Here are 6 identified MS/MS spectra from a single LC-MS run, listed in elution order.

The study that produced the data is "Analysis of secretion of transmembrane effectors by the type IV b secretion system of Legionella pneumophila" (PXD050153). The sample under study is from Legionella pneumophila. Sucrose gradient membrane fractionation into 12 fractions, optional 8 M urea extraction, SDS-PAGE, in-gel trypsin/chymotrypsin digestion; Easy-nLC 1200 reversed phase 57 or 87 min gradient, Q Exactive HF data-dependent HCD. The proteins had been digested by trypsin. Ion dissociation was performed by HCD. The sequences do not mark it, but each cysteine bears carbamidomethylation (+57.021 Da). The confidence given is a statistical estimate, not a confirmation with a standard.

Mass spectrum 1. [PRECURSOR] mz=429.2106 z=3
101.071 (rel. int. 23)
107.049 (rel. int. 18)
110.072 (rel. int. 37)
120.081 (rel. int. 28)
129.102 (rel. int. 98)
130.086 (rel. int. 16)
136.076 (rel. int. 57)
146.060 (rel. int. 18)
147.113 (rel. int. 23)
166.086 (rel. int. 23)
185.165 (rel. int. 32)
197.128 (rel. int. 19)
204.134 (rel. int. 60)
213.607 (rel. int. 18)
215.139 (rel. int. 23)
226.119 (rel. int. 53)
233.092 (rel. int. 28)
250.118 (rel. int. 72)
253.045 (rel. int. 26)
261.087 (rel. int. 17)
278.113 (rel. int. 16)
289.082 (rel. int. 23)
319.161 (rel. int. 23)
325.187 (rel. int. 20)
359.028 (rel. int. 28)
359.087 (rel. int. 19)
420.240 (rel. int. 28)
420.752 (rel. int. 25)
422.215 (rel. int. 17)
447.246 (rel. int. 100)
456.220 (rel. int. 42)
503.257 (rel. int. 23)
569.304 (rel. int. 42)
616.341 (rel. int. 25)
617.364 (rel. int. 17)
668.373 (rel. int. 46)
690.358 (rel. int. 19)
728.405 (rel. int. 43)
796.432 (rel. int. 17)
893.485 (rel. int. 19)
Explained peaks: 147.113 [y1], 204.134 [y2], 319.161 [y3], 456.220 [y4], 569.304 [y5], 668.373 [y6], 796.432 [y7], 893.485 [y8], 447.246 [y8(2+)], 278.113 [b2], 129.102 [y1-H2O], 130.086 [y1-NH3], 261.087 [b2-NH3], 250.118 [a2], 226.119 [int. PQ], 325.187 [int. PQV], 690.358 [int. PQVIHD], 101.071 [immonium Q], 110.072 [immonium H], 136.076 [immonium Y]
Top candidate: NYDPQVIHDGK
Conf.: almost certain
Chemical formula: C56H84N16O19
Calculated monoisotopic mass: 1284.6099 Da
Cleavages seen: 9 of 10
Order not fixed by the main ion series: N1-Y2

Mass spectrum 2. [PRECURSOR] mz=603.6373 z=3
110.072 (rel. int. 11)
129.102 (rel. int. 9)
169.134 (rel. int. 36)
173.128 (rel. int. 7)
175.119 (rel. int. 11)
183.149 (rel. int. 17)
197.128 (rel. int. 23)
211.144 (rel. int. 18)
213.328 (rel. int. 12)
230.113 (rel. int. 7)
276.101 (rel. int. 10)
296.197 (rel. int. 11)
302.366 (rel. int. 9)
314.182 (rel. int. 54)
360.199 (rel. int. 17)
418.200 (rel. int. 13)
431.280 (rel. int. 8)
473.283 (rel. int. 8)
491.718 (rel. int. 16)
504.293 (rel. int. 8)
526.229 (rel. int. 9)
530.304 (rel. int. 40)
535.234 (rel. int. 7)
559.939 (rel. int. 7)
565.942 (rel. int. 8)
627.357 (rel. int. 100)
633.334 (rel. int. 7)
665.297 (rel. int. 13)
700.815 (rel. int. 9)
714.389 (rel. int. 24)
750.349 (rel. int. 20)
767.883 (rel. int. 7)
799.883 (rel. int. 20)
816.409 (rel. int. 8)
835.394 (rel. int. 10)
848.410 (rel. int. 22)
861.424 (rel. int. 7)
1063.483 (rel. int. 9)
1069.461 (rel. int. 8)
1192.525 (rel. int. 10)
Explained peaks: 175.119 [y1], 360.199 [y3], 473.283 [y4], 530.304 [y5], 627.357 [y6], 314.182 [y6(2+)], 714.389 [y7], 861.424 [y8], 1063.483 [y10], 1192.525 [y11], 665.297 [y12(2+)], 700.815 [y13(2+)], 750.349 [y14(2+)], 799.883 [y15(2+)], 848.410 [y16(2+)], 565.942 [y16(3+)], 211.144 [b2], 767.883 [y15-CH4SO(2+)], 816.409 [y16-CH4SO(2+)], 183.149 [a2], 169.134 [int. PV-CO], 197.128 [int. PV], 296.197 [int. PVV], 504.293 [int. PVVAH], 633.334 [int. PVVAHE], 110.072 [immonium H]
Top candidate: IPVVAHESDM[+15.9949]SPGLANR
Conf.: almost certain
Chemical formula: C76H125N23O26S
Calculated monoisotopic mass: 1807.8887 Da
Cleavages seen: 14 of 16
From protein: UDP-N-acetylglucosamine--N-acetylmuramyl-(pentapeptide) pyrophosphoryl-undecaprenol N-acetylglucosamine transferase (murG, Q5ZXC4)
Protein positions: 116-132
Order not fixed by the main ion series: S8-D9, A15-N16

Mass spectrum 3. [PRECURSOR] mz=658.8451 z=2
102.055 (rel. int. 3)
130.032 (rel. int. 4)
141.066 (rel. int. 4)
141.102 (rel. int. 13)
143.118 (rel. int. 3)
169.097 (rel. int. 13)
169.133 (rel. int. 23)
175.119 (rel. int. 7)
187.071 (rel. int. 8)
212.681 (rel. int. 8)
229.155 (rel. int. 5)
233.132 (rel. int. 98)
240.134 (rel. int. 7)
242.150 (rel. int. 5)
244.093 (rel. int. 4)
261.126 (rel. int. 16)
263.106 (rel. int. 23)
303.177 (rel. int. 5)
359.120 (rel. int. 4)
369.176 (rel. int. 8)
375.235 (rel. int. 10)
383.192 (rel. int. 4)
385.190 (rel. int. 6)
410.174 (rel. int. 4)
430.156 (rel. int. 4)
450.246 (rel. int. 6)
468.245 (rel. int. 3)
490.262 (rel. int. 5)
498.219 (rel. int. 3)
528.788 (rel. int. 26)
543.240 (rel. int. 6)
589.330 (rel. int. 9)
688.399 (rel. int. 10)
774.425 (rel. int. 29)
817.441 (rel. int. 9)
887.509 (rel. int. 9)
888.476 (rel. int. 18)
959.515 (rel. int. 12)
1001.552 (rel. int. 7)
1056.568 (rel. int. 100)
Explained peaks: 175.119 [y1], 375.235 [y3], 490.262 [y4], 589.330 [y5], 688.399 [y6], 817.441 [y7], 888.476 [y8], 959.515 [y9], 1056.568 [y10], 528.788 [y10(2+)], 261.126 [b2], 233.132 [a2], 141.102 [int. PA-CO], 169.097 [int. PA], 240.134 [int. PAA], 369.176 [int. PAAE], 468.245 [int. PAAEV], 102.055 [immonium E]
Top candidate: M[+15.9949]IPAAEVVDLSR
Conf.: almost certain
Chemical formula: C56H97N15O19S
Calculated monoisotopic mass: 1315.6806 Da
Cleavages seen: 9 of 11
Order not fixed by the main ion series: M1-I2, L10-S11
Probable second peptide in the scan: ADENLNPLFQR/2 at m/z 658.83, with 187.071 [b2], 303.177 [y2], 430.156 [b4], 450.246 [y3], 543.240 [b5], 774.425 [y6], 887.509 [y7], 1001.552 [y8]

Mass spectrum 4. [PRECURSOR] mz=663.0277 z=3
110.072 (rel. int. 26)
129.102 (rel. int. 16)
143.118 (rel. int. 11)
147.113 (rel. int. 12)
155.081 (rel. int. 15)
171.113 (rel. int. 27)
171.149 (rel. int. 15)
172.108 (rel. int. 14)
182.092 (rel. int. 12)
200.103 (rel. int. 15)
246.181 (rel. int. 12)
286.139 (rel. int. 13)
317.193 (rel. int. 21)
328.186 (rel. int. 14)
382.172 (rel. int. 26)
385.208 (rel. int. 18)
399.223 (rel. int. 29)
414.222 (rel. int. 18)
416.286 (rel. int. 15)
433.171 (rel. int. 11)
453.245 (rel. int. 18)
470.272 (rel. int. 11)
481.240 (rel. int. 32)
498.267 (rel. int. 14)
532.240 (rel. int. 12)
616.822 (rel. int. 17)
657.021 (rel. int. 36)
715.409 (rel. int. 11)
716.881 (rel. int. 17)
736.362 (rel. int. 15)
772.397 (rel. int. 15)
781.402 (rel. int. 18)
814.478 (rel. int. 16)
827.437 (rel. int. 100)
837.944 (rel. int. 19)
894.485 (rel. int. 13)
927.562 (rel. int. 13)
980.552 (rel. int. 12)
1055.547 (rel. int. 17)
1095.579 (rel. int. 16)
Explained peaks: 147.113 [y1], 246.181 [y2], 416.286 [y4], 980.552 [y9], 1095.579 [y10], 616.822 [y11(2+)], 716.881 [y13(2+)], 781.402 [y14(2+)], 837.944 [y15(2+)], 894.485 [y16(2+)], 200.103 [b2], 129.102 [y1-H2O], 772.397 [y14-H2O(2+)], 182.092 [b2-H2O], 172.108 [a2], 657.021 [prec-H2O(3+)], 110.072 [immonium H]
Top candidate: QALLESLHDGQELHGIVK
Conf.: almost certain
Chemical formula: C87H143N25O28
Calculated monoisotopic mass: 1986.0534 Da
Cleavages seen: 10 of 17
Order not fixed by the main ion series: Q1-A2, S6-L7, G10-H14, G15-I16

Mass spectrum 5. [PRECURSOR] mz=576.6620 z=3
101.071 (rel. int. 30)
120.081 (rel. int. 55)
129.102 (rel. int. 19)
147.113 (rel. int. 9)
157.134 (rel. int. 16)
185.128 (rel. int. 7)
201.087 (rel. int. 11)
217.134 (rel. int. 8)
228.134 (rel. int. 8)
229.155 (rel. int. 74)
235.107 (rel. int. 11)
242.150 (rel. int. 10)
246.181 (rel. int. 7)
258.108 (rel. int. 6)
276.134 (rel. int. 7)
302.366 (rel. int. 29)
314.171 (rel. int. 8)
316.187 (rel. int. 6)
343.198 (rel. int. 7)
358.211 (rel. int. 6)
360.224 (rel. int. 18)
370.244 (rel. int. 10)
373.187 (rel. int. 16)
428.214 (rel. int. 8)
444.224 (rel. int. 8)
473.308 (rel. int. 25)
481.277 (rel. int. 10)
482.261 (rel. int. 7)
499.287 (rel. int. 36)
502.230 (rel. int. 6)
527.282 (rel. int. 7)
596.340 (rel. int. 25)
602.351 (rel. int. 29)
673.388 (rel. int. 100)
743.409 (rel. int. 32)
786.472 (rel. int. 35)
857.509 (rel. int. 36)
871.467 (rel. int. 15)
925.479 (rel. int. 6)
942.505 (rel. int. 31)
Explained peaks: 147.113 [y1], 246.181 [y2], 360.224 [y3], 473.308 [y4], 602.351 [y5], 673.388 [y6], 786.472 [y7], 857.509 [y8], 370.244 [b3], 499.287 [b4], 596.340 [b5], 743.409 [b6], 871.467 [b7], 942.505 [b8], 129.102 [y1-H2O], 229.155 [y2-NH3], 343.198 [y3-NH3], 481.277 [b4-H2O], 482.261 [b4-NH3], 925.479 [b8-NH3], 157.134 [int. AI-CO], 185.128 [int. AI], 201.087 [int. AE], 228.134 [int. LN], 242.150 [int. IQ], 258.108 [int. QE], 276.134 [int. FQ], 314.171 [int. IAE], 373.187 [int. PFQ], 428.214 [int. AELN], 444.224 [int. PFQA], 502.230 [int. QEPF], 101.071 [immonium Q], 120.081 [immonium F]
Top candidate: KIQEPFQAIAELNVK
Conf.: almost certain
Chemical formula: C79H130N20O23
Calculated monoisotopic mass: 1726.9618 Da
Cleavages seen: 12 of 14
Order not fixed by the main ion series: K1-Q3

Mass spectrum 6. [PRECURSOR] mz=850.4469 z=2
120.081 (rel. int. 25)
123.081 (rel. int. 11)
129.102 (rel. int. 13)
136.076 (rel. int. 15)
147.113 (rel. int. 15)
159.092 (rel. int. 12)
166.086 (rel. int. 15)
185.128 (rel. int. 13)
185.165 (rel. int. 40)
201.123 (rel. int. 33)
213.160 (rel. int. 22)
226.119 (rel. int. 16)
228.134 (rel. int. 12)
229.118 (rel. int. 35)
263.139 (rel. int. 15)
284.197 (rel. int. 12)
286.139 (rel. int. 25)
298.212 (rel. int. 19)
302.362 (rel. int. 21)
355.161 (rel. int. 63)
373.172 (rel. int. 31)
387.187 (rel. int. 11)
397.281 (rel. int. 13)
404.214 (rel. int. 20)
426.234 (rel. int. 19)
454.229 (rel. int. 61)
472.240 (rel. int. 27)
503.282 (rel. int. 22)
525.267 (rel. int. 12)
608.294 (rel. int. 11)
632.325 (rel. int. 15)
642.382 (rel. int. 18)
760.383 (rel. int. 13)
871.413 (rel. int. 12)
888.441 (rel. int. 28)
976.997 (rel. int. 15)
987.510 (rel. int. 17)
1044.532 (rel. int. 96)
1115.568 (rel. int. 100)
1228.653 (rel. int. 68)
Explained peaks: 147.113 [y1], 404.214 [y3], 503.282 [y4], 632.325 [y5], 760.383 [y6], 888.441 [y7], 987.510 [y8], 1044.532 [y9], 1115.568 [y10], 1228.653 [y11], 229.118 [b2], 286.139 [b3], 373.172 [b4], 472.240 [b5], 129.102 [y1-H2O], 387.187 [y3-NH3], 871.413 [y7-NH3], 355.161 [b4-H2O], 454.229 [b5-H2O], 201.123 [a2], 185.128 [int. IA], 185.165 [int. VI-CO], 213.160 [int. VI], 228.134 [int. VQ], 284.197 [int. VIA]
Top candidate: DLGSVIAGVQQEVQEK
Conf.: almost certain
Chemical formula: C72H122N20O27
Calculated monoisotopic mass: 1698.8788 Da
Cleavages seen: 13 of 15
From protein: Chemiosmotic efflux system protein A-like protein (lpg1029, Q5ZWQ6)
Protein positions: 857-872
Order not fixed by the main ion series: D1-L2, Q14-E15